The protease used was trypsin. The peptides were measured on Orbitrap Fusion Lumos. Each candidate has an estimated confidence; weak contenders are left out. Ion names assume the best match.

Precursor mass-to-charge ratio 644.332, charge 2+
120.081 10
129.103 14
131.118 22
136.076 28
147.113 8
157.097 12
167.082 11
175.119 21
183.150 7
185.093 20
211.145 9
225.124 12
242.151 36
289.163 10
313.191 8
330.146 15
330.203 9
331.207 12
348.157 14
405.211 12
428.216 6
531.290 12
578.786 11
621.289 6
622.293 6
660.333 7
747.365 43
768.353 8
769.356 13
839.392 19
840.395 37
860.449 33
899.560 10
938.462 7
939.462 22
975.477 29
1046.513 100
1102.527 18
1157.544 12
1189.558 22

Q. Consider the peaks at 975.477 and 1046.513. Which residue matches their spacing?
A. Gap: 71.036 | Match: alanine (A) | Residue mass: 71.037

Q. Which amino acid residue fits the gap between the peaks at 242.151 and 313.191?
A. The spacing comes out at 71.040. That corresponds to alanine (A), residue mass 71.037.

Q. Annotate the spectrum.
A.
- y1+, 175.119
- b2-NH3+, 225.124
- b2+, 242.151
- y2+, 289.163
- b3+, 313.191
- b4+, 428.216
- y4+, 531.290
- y10-H2O++, 578.786
- y5+, 660.333
- y6+, 747.365
- y7+, 860.449
- y8+, 975.477
- y9+, 1046.513
- y10-NH3+, 1157.544

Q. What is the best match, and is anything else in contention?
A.
1. LQADISELENR (confidence 0.99)